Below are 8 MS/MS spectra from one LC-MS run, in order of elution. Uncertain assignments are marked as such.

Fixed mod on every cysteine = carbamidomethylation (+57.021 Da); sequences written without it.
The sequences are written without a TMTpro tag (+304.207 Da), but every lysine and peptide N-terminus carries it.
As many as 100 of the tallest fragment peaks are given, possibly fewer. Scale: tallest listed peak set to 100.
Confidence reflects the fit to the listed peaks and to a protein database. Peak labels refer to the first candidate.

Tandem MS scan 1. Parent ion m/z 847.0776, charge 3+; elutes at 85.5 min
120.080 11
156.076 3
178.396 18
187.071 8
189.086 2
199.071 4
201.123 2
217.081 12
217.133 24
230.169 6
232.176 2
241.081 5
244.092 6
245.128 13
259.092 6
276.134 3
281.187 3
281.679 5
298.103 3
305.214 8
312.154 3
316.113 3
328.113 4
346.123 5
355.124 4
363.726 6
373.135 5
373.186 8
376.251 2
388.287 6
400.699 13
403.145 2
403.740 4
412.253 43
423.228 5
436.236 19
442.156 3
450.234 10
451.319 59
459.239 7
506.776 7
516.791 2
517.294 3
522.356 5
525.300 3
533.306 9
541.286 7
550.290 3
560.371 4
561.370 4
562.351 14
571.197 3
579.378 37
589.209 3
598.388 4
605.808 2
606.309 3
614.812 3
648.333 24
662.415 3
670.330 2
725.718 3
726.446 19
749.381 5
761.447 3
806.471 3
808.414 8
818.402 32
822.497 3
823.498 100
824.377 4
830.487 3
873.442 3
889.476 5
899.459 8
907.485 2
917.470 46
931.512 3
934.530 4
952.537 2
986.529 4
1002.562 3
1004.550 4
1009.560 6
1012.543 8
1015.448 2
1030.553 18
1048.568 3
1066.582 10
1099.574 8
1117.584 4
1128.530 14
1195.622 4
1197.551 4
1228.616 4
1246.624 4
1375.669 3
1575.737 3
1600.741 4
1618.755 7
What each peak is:
| m/z | ion |
|---|---|
| 120.080 | F immonium |
| 187.071 | internal EG |
| 189.086 | internal DT-CO |
| 199.071 | internal DT-H2O |
| 201.123 | internal LS |
| 217.081 | internal DT |
| 217.133 | internal PF-CO |
| 241.081 | internal EE-H2O |
| 244.092 | internal EGG |
| 245.128 | internal PF |
| 259.092 | internal EE |
| 276.134 | internal FQ |
| 281.679 | y2-NH3²⁺ |
| 298.103 | internal EEG-H2O |
| 305.214 | intact tag |
| 316.113 | internal EEG |
| 328.113 | internal SEE-H2O |
| 346.123 | internal SEE |
| 363.726 | y3²⁺ |
| 373.135 | internal EEGG |
| 373.186 | internal PFQ |
| 403.145 | internal SEEG |
| 403.740 | y4-NH3²⁺ |
| 412.253 | y4²⁺ |
| 451.319 | y1 |
| 533.306 | b2 |
| 561.370 | y2-H2O |
| 562.351 | y2-NH3 |
| 579.378 | y2 |
| 648.333 | b3 |
| 726.446 | y3 |
| 749.381 | b4 |
| 806.471 | y4-NH3 |
| 818.402 | b5-H3PO4 |
| 823.498 | y4 |
| 917.470 | b6-H3PO4 |
| 934.530 | y5-H2O |
| 952.537 | y5 |
| 1009.560 | y6 |
| 1015.448 | b6 |
| 1030.553 | b7-H3PO4 |
| 1048.568 | y7-H2O |
| 1066.582 | y7 |
| 1117.584 | b8-H3PO4 |
| 1128.530 | b7 |
| 1195.622 | y8 |
| 1197.551 | b8-H2O |
| 1246.624 | b9-H3PO4 |
| 1375.669 | b10-H3PO4 |
| 1618.755 | b13-H3PO4 |
Assignment: PMDTS(+79.97)VLSEEGGEPFQK
P(correct): 98%
Not ruled out: none in contention
Mods: phosphorylation on S5; Intensity explained: 72%; Cleavages seen: 13 of 16; From protein: TP53-binding protein 1 (TP53BP1, Q12888)

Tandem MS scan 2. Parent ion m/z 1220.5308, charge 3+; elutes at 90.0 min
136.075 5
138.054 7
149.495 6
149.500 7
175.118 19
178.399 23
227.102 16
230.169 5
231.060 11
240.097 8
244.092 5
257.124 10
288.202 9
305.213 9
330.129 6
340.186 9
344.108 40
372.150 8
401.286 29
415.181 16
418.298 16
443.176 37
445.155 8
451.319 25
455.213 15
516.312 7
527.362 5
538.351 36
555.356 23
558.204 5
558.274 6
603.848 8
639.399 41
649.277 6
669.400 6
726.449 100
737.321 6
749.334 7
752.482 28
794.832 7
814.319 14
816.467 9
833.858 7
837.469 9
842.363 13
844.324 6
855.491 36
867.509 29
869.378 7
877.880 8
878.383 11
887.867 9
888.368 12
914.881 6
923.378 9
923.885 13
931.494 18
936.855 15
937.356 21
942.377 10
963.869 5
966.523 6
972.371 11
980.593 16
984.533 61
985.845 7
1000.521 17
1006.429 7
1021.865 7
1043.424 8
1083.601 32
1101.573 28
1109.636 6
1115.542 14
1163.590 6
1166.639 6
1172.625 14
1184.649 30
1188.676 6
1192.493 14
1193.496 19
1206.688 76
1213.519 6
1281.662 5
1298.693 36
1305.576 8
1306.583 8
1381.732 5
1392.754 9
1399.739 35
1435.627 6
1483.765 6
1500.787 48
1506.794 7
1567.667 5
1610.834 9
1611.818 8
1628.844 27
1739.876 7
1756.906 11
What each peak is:
| m/z | ion |
|---|---|
| 136.075 | Y immonium |
| 175.118 | y1 |
| 305.213 | intact tag |
| 649.277 | y5 |
| 837.469 | b6 |
| 1000.521 | b7 |
| 1006.429 | y8 |
| 1101.573 | b8 |
| 1192.493 | y10 |
| 1193.496 | y10 iso1 |
| 1305.576 | y11 |
| 1306.583 | y11 iso1 |
Assignment: SISGSTYTPS(+79.97)EAGNELDMELGEEEVEEESR selected as M+1
P(correct): 55%
Not ruled out: SISGSTYTPS(+79.97)EAGN(+0.98)ELDMELGEEEVEEESR - 20%; SISGSTYT(+79.97)PSEAGNELDMELGEEEVEEESR selected as M+1 - 5%

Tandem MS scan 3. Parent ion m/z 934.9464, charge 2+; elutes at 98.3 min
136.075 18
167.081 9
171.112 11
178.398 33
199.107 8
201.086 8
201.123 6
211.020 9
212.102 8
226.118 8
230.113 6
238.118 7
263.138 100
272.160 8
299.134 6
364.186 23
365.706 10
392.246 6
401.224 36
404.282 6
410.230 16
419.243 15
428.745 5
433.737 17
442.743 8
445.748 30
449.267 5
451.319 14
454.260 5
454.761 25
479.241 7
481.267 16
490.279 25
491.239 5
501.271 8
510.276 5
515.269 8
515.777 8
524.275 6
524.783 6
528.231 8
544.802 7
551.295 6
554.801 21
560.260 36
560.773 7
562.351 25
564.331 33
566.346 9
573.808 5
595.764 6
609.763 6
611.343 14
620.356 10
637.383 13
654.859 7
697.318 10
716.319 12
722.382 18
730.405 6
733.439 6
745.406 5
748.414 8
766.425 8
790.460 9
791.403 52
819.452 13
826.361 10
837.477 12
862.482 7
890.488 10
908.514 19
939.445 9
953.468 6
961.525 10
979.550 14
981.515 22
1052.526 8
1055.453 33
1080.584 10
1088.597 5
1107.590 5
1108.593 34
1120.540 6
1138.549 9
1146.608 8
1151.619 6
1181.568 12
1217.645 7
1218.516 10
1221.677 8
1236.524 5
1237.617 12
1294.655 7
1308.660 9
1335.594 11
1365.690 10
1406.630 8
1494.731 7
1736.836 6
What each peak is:
| m/z | ion |
|---|---|
| 136.075 | Y immonium |
| 263.138 | y2 |
| 272.160 | internal AVT |
| 364.186 | y3 |
| 392.246 | b1 |
| 449.267 | b2 |
| 562.351 | b3 |
| 722.382 | b4 |
| 791.403 | b5-H3PO4 |
| 1055.453 | b7-H2O |
| 1138.549 | b8-H3PO4 |
| 1218.516 | b8-H2O |
| 1236.524 | b8 |
| 1237.617 | b9-H3PO4 |
| 1308.660 | b10-H3PO4 |
| 1335.594 | b9 |
| 1406.630 | b10 |
Assignment: SGLCS(+79.97)PSYVAVTPF
P(correct): 99%
Not ruled out: none in contention
Mods: phosphorylation on S5; Intensity explained: 28%; Cleavages seen: 9 of 13; From protein: Myc proto-oncogene protein (MYC, P01106); Specificity: one end was not made by the enzyme

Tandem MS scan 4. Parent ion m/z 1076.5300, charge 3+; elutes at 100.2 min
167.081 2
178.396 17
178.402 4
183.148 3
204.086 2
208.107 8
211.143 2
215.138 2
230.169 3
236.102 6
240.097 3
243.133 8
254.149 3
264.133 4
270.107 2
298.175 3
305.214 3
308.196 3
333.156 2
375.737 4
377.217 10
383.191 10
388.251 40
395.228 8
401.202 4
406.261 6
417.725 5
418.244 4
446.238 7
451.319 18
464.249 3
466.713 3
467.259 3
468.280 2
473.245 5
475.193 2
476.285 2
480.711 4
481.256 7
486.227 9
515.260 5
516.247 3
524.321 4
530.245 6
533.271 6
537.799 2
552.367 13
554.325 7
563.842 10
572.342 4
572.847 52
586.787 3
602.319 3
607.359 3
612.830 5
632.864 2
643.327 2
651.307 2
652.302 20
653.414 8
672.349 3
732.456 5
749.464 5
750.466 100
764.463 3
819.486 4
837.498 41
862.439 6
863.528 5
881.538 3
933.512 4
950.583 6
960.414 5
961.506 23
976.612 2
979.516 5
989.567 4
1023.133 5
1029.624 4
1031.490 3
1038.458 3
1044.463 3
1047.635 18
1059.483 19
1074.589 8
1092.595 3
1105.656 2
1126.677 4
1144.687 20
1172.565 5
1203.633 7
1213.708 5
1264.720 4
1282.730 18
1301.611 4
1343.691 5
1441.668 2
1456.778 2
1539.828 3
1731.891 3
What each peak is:
| m/z | ion |
|---|---|
| 183.148 | internal PL-CO |
| 211.143 | internal PL |
| 215.138 | internal TI |
| 243.133 | internal LE |
| 298.175 | internal PLS |
| 305.214 | intact tag |
| 308.196 | internal PPL |
| 375.737 | y4²⁺ |
| 395.228 | internal PPLS |
| 401.202 | internal LEGT |
| 451.319 | y1 |
| 475.193 | internal PS(+79.97)PL |
| 486.227 | b1 |
| 524.321 | y7²⁺ |
| 552.367 | y2 |
| 563.842 | y8-H2O²⁺ |
| 572.847 | y8²⁺ |
| 607.359 | y9-H3PO4²⁺ |
| 652.302 | b3-H3PO4 |
| 653.414 | y3 |
| 732.456 | y4-H2O |
| 750.466 | y4 |
| 819.486 | y5-H2O |
| 837.498 | y5 |
| 862.439 | b5-H3PO4 |
| 950.583 | y6 |
| 960.414 | b5 |
| 961.506 | b6-H3PO4 |
| 979.516 | y16-H3PO4²⁺ |
| 1029.624 | y7-H2O |
| 1031.490 | a6 |
| 1047.635 | y7 |
| 1059.483 | b6 |
| 1074.589 | b7-H3PO4 |
| 1126.677 | y8-H2O |
| 1144.687 | y8 |
| 1172.565 | b7 |
| 1203.633 | b8-H3PO4 |
| 1213.708 | y9-H3PO4 |
| 1301.611 | b8 |
| 1441.668 | b10-H2O |
| 1731.891 | b13-H3PO4 |
Assignment: T(+79.97)PS(+79.97)PLVLEGTIEQSS(+79.97)PPLSPTTK
P(correct): 95%
Not ruled out: none in contention
Mods: phosphorylation on T1, phosphorylation on S3 and phosphorylation on S15; Intensity explained: 61%; Cleavages seen: 13 of 22; From protein: Lymphocyte-specific protein 1 (LSP1, P33241)

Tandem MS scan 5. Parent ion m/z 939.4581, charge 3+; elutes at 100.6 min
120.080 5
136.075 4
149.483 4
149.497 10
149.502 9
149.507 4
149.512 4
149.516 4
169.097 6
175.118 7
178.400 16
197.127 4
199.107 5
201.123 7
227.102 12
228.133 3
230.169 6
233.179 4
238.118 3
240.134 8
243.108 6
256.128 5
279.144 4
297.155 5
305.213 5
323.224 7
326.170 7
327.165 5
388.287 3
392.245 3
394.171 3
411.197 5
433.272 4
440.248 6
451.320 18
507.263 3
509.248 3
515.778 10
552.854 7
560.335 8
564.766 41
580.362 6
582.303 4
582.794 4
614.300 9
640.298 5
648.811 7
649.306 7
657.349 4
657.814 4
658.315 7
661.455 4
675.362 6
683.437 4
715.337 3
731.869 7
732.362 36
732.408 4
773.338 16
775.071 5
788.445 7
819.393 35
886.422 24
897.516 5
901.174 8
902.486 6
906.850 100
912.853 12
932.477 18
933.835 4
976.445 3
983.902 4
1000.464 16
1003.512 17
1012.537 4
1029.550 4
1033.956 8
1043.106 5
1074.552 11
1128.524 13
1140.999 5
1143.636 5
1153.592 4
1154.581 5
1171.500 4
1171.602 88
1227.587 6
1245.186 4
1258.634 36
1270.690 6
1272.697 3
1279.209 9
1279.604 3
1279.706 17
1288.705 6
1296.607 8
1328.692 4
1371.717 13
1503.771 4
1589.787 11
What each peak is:
| m/z | ion |
|---|---|
| 169.097 | internal PA |
| 175.118 | y1 |
| 201.123 | internal LS |
| 228.133 | internal LN |
| 238.118 | internal SPA-H2O |
| 240.134 | internal PAA |
| 243.108 | internal NQ |
| 256.128 | internal SPA |
| 305.213 | intact tag |
| 327.165 | internal SPAA |
| 392.245 | b1 |
| 440.248 | internal PAALS |
| 560.335 | b3-H3PO4 |
| 640.298 | b3-H2O |
| 658.315 | b3 |
| 675.362 | b4-H3PO4 |
| 715.337 | y7-NH3 |
| 732.362 | y7 |
| 773.338 | b4 |
| 788.445 | b5-H3PO4 |
| 819.393 | y8 |
| 886.422 | b5 |
| 902.486 | b6-H3PO4 |
| 932.477 | y9 |
| 1000.464 | b6 |
| 1003.512 | y10 |
| 1074.552 | y11 |
| 1128.524 | b7 |
| 1153.592 | y12-H2O |
| 1154.581 | y12-NH3 |
| 1171.602 | y12 |
| 1227.587 | b8 |
| 1258.634 | y13 |
| 1296.607 | b9-H2O |
| 1371.717 | y14 |
| 1589.787 | y16 |
Assignment: SS(+79.97)VDLNQVSMLSPAALSPASSSQR
P(correct): 80%
Not ruled out: S(+79.97)SVDLNQVSMLSPAALSPASSSQR - 10%
The fragments leave the site open.
From protein: Transcription factor SPT20 homolog (SUPT20H, Q8NEM7)

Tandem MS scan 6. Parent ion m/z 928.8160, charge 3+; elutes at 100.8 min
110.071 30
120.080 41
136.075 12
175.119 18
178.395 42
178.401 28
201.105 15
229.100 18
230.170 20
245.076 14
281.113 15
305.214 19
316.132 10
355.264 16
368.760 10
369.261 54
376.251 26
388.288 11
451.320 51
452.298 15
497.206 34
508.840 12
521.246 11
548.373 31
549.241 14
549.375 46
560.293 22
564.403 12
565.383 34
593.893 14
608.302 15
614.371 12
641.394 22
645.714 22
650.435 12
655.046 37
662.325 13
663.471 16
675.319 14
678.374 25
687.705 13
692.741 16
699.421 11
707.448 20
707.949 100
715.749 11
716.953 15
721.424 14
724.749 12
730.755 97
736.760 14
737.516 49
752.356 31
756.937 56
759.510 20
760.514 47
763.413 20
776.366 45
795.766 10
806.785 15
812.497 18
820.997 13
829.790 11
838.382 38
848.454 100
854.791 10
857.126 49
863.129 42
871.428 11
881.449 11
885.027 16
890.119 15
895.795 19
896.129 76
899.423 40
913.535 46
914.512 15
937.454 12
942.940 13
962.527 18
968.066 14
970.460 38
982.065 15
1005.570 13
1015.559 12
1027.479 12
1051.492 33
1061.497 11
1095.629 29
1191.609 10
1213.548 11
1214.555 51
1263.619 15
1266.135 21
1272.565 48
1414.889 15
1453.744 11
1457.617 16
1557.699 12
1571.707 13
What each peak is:
| m/z | ion |
|---|---|
| 110.071 | H immonium |
| 136.075 | Y immonium |
| 305.214 | intact tag |
| 316.132 | internal PMS |
| 369.261 | b1²⁺ |
| 452.298 | b3-H3PO4²⁺ |
| 497.206 | y4 |
| 508.840 | b4-H3PO4²⁺ |
| 549.241 | internal PEQGH |
| 565.383 | b5-H3PO4²⁺ |
| 593.893 | b6-H3PO4²⁺ |
| 614.371 | b5²⁺ |
| 650.435 | b7-H3PO4²⁺ |
| 662.325 | internal PEQGHL |
| 699.421 | b7²⁺ |
| 707.949 | b8-H3PO4²⁺ |
| 737.516 | b1 |
| 756.937 | b8²⁺ |
| 820.997 | b10-H3PO4²⁺ |
| 885.027 | b11-H3PO4²⁺ |
| 913.535 | b12-H3PO4²⁺ |
| 962.527 | b12²⁺ |
| 982.065 | b13-H3PO4²⁺ |
| 1095.629 | b15-H3PO4²⁺ |
| 1272.565 | y11 |
| 1414.889 | b8-H3PO4 |
| 1557.699 | y14 |
Assignment: KPS(+79.97)LIGLDPEQGHLNPMSY
P(correct): 99%
Not ruled out: none in contention
Mods: phosphorylation on S3; Intensity explained: 29%; Cleavages seen: 6 of 18; From protein: Phosphatidylinositol 3,4,5-trisphosphate-dependent Rac exchanger 1 protein (PREX1, Q8TCU6); Specificity: one end was not made by the enzyme

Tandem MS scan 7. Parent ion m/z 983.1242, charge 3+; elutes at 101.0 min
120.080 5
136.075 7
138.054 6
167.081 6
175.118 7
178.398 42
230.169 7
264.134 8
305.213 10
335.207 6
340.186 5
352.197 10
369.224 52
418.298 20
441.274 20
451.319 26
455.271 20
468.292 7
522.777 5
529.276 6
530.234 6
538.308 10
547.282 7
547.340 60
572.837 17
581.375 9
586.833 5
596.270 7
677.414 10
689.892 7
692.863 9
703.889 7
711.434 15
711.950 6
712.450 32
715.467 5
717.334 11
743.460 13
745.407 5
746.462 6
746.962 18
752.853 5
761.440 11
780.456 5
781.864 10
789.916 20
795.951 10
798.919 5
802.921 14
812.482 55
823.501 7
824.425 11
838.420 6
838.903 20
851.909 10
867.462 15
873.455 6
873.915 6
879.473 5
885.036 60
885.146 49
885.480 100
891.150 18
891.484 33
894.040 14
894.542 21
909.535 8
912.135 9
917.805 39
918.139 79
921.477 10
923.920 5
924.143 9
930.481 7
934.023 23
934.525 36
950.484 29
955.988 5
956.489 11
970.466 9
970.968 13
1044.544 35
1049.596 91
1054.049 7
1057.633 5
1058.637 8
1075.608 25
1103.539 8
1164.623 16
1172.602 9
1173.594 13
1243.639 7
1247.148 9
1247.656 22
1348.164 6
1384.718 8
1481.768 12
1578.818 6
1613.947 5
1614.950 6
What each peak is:
| m/z | ion |
|---|---|
| 175.118 | y1 |
| 305.213 | intact tag |
| 340.186 | internal PEL |
| 352.197 | y3-NH3 |
| 369.224 | y3 |
| 418.298 | b1 |
| 468.292 | y4 |
| 547.340 | b2 |
| 581.375 | y5 |
| 692.863 | y12-H3PO4²⁺ |
| 715.467 | a4 |
| 743.460 | b4 |
| 781.864 | y13-NH3²⁺ |
| 789.916 | y14-H3PO4²⁺ |
| 812.482 | b5-H3PO4 |
| 823.501 | y7 |
| 838.903 | y14²⁺ |
| 909.535 | b6-H3PO4 |
| 934.525 | y8-H2O |
| 970.466 | y17-H3PO4²⁺ |
| 970.968 | y17-H3PO4²⁺ iso1 |
| 1049.596 | y9 |
| 1164.623 | y10 |
| 1173.594 | b8-H3PO4 |
| 1247.656 | y11-H3PO4 |
| 1384.718 | y12-H3PO4 |
| 1481.768 | y13-H3PO4 |
| 1578.818 | y14-H3PO4 |
Assignment: LEPVS(+79.97)PPS(+79.97)PPHT(+79.97)DPELELVPPR
P(correct): 99%
Not ruled out: none in contention
Mods: phosphorylation on S5, phosphorylation on S8 and phosphorylation on T12; Intensity explained: 34%; Cleavages seen: 11 of 21; From protein: Nuclear receptor corepressor 2 (NCOR2, Q9Y618)

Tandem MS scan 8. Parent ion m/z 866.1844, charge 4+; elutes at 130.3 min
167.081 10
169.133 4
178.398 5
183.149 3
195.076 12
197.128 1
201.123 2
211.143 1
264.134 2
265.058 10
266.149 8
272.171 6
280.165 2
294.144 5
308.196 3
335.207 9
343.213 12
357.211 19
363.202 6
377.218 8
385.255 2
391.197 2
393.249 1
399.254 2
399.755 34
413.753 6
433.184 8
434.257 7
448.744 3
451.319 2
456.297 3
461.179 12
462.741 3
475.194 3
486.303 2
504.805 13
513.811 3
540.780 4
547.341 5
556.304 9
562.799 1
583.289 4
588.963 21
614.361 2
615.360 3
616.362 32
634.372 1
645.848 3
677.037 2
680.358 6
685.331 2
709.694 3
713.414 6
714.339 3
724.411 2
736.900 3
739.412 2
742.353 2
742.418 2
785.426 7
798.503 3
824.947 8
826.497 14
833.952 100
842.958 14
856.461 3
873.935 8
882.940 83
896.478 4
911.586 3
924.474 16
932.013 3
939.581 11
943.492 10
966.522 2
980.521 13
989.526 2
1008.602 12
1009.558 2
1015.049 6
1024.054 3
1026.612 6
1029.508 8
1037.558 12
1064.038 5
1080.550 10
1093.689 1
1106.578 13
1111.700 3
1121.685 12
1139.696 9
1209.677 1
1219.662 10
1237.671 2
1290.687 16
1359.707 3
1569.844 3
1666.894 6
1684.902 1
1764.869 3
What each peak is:
| m/z | ion |
|---|---|
| 169.133 | internal PV-CO |
| 183.149 | internal PL-CO |
| 197.128 | internal PV |
| 201.123 | internal IS |
| 211.143 | internal PL |
| 265.058 | internal S(+79.97)P |
| 272.171 | y2 |
| 308.196 | internal PPL |
| 363.202 | y6-NH3²⁺ |
| 385.255 | y3 |
| 434.257 | b1 |
| 461.179 | internal PS(+79.97)PV |
| 475.194 | internal LPS(+79.97)P |
| 486.303 | y4 |
| 540.780 | y9²⁺ |
| 547.341 | b2 |
| 588.963 | y15³⁺ |
| 614.361 | y5 |
| 616.362 | b3-H3PO4 |
| 645.848 | y11²⁺ |
| 680.358 | y12-H3PO4²⁺ |
| 685.331 | internal PPLS(+79.97)PI |
| 713.414 | b4-H3PO4 |
| 714.339 | b3 |
| 724.411 | y6-H2O |
| 736.900 | y13-H3PO4²⁺ |
| 742.353 | y19³⁺ |
| 742.418 | y6 |
| 785.426 | y14-H3PO4²⁺ |
| 826.497 | b5-H3PO4 |
| 833.952 | y15-H3PO4²⁺ |
| 856.461 | y7 |
| 873.935 | y15-H2O²⁺ |
| 882.940 | y15²⁺ |
| 896.478 | a5 |
| 924.474 | b5 |
| 932.013 | y17-H3PO4²⁺ |
| 939.581 | b6-H3PO4 |
| 943.492 | y8 |
| 1009.558 | a6 |
| 1026.612 | b7-H3PO4 |
| 1037.558 | b6 |
| 1064.038 | y19-H3PO4²⁺ |
| 1080.550 | y9 |
| 1106.578 | b7-H2O |
| 1139.696 | b8-H3PO4 |
| 1209.677 | a8 |
| 1219.662 | b8-H2O |
| 1237.671 | b8 |
| 1290.687 | y11 |
| 1359.707 | y12-H3PO4 |
| 1569.844 | y14-H3PO4 |
| 1666.894 | y15-H3PO4 |
| 1764.869 | y15 |
Assignment: ELS(+79.97)PLISLPS(+79.97)PVPPLS(+79.97)PIHSNQQTLPR
P(correct): 98%
Not ruled out: none in contention
Mods: phosphorylation on S3, phosphorylation on S10 and phosphorylation on S16; Intensity explained: 64%; Cleavages seen: 16 of 26; From protein: AF4/FMR2 family member 1 (AFF1, P51825)

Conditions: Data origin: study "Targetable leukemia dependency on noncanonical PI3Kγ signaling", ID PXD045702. The material is from Homo sapiens. Sample conditions: extract: phosphopeptide enrichment (Fe-NTA). Enzyme: trypsin. MS instrument: Orbitrap Fusion Lumos | fragmentation: HCD.